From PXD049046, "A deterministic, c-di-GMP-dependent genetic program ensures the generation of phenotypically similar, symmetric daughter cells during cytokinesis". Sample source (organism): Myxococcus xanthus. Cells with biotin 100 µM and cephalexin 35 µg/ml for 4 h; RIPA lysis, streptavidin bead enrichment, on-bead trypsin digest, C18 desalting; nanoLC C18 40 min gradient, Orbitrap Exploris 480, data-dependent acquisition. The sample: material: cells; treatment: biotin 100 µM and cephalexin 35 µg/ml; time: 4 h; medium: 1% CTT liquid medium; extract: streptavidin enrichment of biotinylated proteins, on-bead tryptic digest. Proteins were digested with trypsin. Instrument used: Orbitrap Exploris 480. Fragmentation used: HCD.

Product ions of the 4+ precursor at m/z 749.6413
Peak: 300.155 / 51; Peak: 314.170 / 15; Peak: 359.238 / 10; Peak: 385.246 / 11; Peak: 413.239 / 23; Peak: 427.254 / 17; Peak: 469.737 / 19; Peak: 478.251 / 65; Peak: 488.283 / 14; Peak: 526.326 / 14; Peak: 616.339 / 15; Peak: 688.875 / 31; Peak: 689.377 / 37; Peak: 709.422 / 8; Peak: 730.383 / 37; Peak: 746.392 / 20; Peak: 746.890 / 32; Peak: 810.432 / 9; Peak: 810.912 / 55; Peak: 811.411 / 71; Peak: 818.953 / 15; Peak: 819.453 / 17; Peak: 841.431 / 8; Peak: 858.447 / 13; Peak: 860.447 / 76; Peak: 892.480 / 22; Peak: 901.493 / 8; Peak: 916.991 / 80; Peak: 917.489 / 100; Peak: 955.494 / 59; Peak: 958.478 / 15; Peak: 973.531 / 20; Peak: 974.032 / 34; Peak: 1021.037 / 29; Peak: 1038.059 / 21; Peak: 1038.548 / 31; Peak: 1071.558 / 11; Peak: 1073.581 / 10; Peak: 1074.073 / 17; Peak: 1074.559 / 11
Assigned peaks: 359.238 = y3 +AIR; 488.283 = y4 +E; 616.339 = y5 +Q; 730.383 = y6 +N; 858.447 = y7 +Q; 955.494 = y8 +P; 478.251 = y8^2; 709.422 = b7; 818.953 = b15^2; 892.480 = b16^2 +F; 1021.037 = b18^2 +QE; 300.155 = y5-NH3^2; 469.737 = y8-NH3^2; 810.432 = b15-NH3^2; 314.170 = int EAI; 819.453 = b15^2 13C
ID: VKDVGPIMAQVIHTFFQEPQNQEAIR
Confidence: very likely, 90%
Elemental formula: C134H211N37O39S; Monoisotopic mass: 2994.5386 Da; Precursor error: -0.8 ppm; Share of listed intensity explained: 35%; Bonds covered: 9 of 25; Protein match: DNA ligase (ligA, Q1D0P7); Protein positions: 552-577; Species: Myxococcus xanthus; Measured neutral mass: 2994.536 Da; Stretches of unproven order: V1-I7, M8-F15, Q17-E18, A24-R26